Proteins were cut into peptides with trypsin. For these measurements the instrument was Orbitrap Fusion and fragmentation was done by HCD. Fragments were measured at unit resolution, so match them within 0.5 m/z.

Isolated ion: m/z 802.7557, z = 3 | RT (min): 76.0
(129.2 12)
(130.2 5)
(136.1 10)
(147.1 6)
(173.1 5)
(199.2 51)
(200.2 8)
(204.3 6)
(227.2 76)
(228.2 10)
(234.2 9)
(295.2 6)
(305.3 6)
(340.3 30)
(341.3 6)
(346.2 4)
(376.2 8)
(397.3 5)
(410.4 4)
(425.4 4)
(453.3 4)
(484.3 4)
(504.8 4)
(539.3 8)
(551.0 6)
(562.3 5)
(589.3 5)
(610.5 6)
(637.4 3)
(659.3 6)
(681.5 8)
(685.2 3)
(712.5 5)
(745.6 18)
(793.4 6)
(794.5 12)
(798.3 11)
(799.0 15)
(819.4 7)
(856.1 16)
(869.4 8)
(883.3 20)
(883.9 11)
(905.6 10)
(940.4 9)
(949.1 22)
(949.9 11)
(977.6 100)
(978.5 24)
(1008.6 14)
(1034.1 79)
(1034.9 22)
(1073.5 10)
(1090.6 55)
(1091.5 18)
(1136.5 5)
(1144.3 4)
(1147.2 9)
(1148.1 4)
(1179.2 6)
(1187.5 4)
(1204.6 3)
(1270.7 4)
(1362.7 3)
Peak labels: y1-H2O+ at 129.2; imm(Y) at 136.1; y1+ at 147.1; a2+ at 199.2; b2+ at 227.2; y2+ at 234.2; y3+ at 305.3; b3+ at 340.3; y4+ at 376.2; a4+ at 425.4; b4+ at 453.3; y5+ at 539.3; y6+ at 610.5; y7+ at 681.5; y14++ at 712.5; b8-H2O+ at 793.4; b8-NH3+ or y8-H2O+ at 794.5; y16++ or b16++ at 798.3; y17++ at 856.1; y9+ at 869.4; y18++ at 905.6; y10+ at 940.4; y19++ at 949.1; y20++ at 977.6; y21++ at 1034.1; y22++ at 1090.6; y12+ at 1136.5; y23++ at 1147.2; b12+ at 1270.7
Sequence: ILIIGSVN(deam)GDRMPVAGMAAYAASK
Certainty: 90%
PTMs: deamidation on N8
Calculated monoisotopic mass: 2405.2447 Da
Precursor error: +0.2 ppm
Matched intensity: 67%
Bond coverage: 18 of 23
Precursor neutral mass: 2405.245 Da
Residues the ladder does not order: N8-D10, R11-M12, P13-V14, G16-M17